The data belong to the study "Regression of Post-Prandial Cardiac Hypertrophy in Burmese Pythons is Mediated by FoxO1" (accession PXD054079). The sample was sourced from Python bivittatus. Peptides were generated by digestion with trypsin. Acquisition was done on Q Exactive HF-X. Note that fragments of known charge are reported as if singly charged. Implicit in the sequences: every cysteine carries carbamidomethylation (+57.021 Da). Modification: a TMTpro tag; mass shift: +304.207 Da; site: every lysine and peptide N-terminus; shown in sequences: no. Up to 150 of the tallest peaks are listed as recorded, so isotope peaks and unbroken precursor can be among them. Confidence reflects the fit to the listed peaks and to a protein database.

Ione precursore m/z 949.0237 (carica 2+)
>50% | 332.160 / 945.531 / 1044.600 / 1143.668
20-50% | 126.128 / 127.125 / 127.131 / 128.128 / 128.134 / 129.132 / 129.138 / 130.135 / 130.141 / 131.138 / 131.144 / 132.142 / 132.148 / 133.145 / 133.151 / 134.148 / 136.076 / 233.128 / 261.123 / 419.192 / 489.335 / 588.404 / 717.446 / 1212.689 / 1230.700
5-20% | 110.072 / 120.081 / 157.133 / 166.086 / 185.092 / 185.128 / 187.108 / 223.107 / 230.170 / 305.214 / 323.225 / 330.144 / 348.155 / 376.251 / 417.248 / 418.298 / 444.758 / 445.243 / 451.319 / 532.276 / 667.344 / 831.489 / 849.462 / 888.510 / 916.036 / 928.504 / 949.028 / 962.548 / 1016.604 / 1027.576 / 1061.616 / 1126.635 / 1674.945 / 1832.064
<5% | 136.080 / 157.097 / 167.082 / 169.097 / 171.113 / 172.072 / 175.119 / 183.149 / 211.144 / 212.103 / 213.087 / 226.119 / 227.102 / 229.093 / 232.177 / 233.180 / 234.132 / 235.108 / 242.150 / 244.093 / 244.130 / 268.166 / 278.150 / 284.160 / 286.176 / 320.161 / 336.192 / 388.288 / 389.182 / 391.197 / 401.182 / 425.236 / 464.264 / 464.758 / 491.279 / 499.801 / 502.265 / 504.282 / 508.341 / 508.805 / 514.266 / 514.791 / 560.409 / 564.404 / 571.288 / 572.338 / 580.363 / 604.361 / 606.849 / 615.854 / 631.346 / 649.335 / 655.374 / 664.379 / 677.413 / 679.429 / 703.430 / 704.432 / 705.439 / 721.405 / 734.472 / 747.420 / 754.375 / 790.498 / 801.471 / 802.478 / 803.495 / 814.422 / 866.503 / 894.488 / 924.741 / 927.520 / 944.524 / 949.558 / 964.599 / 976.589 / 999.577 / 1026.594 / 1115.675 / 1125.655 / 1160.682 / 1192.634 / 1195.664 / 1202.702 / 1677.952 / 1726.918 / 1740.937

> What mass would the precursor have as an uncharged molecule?
1896.033 Da, found by subtracting 1.00728 from the m/z and multiplying the difference by 2.

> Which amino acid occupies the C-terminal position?
F, that is, phenylalanine.

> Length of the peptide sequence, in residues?
Its length is 16 residues.

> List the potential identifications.
ALVENGGVVSPYALGF (99%)

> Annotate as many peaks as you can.
945.531 b7; 1044.600 b8; 332.160 internal-PYA; 1143.668 b9; 133.145 reporter ion; 261.123 internal-PY; 129.138 reporter ion; 1230.700 b10; 131.138 reporter ion; 132.148 reporter ion; 128.128 reporter ion; 134.148 reporter ion; 130.135 reporter ion; 129.132 reporter ion; 588.404 b3; 132.142 reporter ion; 128.134 reporter ion; 233.128 internal-PY-CO; 127.131 reporter ion; 127.125 reporter ion; 131.144 reporter ion; 130.141 reporter ion; 717.446 b4; 133.151 reporter ion; 489.335 b2; 126.128 reporter ion; 419.192 internal-SPYA; 136.076 immonium Y; 1212.689 b10-H2O; 1016.604 a8; 348.155 internal-SPY; 376.251 b1; 831.489 b5; 223.107 y2; 888.510 b6; 305.214 whole tag; 120.081 immonium F; 667.344 y6; 1126.635 b9-NH3; 1027.576 b8-NH3; 949.028 prec++; 445.243 internal-PYAL; 928.504 b7-NH3; 1674.945 b14; 185.092 internal-SP; 185.128 internal-AL; 166.086 y1; 187.108 internal-VS; 330.144 internal-SPY-H2O; 157.133 internal-AL-CO; 1202.702 a10; 157.097 internal-GV; 171.113 internal-LG; 1115.675 a9; 235.108 internal-YA; 754.375 y7; 242.150 internal-ALG; 229.093 internal-NGG; 336.192 y3; 502.265 internal-PYALG; 167.082 internal-SP-H2O; 803.495 a5; 1125.655 b9-H2O; 927.520 b7-H2O; 268.166 internal-VVS-H2O; 284.160 internal-VSP; 1026.594 b8-H2O; 286.176 internal-VVS; 560.409 a3; 172.072 internal-NG; 244.093 internal-EN; 234.132 internal-PY-CO isotope; 169.097 internal-VS-H2O